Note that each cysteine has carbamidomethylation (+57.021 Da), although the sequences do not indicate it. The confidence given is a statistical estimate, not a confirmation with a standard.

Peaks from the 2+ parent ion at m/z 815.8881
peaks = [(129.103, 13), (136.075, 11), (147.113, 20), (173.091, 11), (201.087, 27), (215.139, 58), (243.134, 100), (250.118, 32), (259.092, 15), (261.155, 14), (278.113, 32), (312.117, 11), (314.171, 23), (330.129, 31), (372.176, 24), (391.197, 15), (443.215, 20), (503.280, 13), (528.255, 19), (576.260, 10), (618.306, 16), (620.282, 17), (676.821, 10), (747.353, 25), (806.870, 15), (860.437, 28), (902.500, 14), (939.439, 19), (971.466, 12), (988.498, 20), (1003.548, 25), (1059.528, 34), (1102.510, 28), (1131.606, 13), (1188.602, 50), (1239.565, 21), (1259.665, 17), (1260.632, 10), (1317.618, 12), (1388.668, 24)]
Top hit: LEAEEAQLEAEEAAK
Estimated probability: 90%
Modifications: none | Formula: C68H111N17O29 | Theoretical neutral mass: 1629.7734 Da | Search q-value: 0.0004 | Protein's organism: Psylliodes chrysocephalus | Measured neutral mass: 1629.762 Da | Order not shown by the fragments: L1-E2, A10-A14
Peak identities: [(129.103, "y1-H2O"), (147.113, "y1"), (173.091, "int(EA-CO)"), (201.087, "int(EA)"), (215.139, "a2"), (243.134, "b2"), (259.092, "int(EE)"), (312.117, "int(EAE-H2O)"), (314.171, "b3"), (330.129, "int(EAE)"), (443.215, "b4"), (618.306, "y6"), (747.353, "y7"), (860.437, "y8"), (971.466, "y9-NH3"), (988.498, "y9"), (1059.528, "y10"), (1317.618, "y12"), (1388.668, "y13")]

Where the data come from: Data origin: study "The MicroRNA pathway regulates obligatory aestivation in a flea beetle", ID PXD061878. Sample organism: Psylliodes chrysocephalus. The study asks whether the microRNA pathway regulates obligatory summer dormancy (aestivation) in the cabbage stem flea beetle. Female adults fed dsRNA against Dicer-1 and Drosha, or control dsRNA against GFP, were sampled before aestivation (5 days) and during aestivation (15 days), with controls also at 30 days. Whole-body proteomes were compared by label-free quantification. The sample: material: whole body, adult females (pool of 4). The digesting enzyme was trypsin. Acquired on Q Exactive with HCD.